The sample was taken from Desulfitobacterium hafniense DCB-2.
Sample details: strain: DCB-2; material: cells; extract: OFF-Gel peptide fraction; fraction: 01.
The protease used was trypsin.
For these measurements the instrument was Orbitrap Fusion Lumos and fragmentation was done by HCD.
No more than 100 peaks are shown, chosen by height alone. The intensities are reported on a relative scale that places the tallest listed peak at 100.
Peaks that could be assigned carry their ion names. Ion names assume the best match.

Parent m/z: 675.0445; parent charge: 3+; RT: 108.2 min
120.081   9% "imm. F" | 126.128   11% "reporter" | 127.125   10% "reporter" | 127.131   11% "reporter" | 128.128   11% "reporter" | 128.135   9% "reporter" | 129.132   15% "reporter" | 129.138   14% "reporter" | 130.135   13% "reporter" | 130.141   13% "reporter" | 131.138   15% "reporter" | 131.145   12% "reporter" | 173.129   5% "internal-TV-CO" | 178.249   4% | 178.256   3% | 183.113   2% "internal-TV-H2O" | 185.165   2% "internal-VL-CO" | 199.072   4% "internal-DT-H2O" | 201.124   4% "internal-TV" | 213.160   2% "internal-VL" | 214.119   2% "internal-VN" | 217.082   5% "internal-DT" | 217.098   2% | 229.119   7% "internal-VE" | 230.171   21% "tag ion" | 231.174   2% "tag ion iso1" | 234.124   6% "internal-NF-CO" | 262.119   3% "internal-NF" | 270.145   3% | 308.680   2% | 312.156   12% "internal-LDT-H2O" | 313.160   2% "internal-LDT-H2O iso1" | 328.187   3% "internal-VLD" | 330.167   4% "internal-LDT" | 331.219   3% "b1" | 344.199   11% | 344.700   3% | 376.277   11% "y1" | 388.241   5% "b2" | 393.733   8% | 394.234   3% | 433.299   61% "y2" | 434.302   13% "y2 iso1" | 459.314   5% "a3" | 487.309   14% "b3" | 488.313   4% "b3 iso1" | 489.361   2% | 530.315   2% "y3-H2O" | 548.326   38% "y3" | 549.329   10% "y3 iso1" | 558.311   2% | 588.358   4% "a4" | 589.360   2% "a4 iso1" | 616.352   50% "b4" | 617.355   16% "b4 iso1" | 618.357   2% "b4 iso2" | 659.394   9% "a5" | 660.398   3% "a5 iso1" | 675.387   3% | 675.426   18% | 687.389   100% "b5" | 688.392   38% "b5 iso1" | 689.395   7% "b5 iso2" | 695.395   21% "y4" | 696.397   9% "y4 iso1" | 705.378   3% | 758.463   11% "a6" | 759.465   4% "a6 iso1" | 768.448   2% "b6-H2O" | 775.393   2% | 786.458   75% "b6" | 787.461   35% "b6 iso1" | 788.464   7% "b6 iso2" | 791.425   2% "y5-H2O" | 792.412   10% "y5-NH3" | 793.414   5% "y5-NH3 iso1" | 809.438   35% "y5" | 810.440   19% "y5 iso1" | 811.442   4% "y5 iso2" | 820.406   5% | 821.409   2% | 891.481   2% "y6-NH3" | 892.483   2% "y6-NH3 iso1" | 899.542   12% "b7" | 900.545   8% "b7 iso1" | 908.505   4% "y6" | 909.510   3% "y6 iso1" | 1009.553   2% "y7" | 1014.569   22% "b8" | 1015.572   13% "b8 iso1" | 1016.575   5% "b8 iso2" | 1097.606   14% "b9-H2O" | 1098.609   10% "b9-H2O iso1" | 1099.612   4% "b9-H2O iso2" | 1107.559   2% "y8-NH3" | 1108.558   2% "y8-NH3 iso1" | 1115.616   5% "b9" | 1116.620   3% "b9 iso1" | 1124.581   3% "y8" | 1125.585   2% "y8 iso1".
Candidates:
1. (tmt)-TGVEAVLDTVNFDGK(tmt) 99%
Elemental formula: C84[13C]8H149N19[15N]2O29 | Theoretical neutral mass: 2022.1039 Da | Bond coverage: 14 of 14 | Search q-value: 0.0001 | Measured neutral mass: 2022.112 Da